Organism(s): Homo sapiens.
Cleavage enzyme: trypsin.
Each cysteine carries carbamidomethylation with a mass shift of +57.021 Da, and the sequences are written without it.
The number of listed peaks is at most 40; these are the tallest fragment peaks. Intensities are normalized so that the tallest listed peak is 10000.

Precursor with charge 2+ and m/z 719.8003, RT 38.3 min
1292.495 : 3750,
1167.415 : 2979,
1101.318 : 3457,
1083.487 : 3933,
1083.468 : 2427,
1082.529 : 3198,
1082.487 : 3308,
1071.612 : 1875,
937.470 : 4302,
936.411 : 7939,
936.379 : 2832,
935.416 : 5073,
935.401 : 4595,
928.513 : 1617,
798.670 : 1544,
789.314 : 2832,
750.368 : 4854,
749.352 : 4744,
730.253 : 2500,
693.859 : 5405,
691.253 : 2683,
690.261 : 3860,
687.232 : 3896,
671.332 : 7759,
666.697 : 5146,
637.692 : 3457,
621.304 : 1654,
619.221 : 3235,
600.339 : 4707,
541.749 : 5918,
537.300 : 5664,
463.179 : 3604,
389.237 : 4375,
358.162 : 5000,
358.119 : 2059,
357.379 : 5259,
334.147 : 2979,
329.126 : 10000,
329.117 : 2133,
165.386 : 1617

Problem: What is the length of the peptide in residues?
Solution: Number of residues: 11.

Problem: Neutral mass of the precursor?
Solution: Evaluating 2 × (m/z − 1.00728) gives 1437.586 Da.

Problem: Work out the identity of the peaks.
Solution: y3 = 389.237, y6 = 749.352, y8 = 935.416, y9 = 1082.487, y9^2 = 541.749, b4 = 619.221, b5 = 690.261, b10 = 1292.495, a2 = 329.126, y9 isotope = 1083.487

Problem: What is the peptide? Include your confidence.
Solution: {"Y[Phospho]IFDAECALEK": "very high"}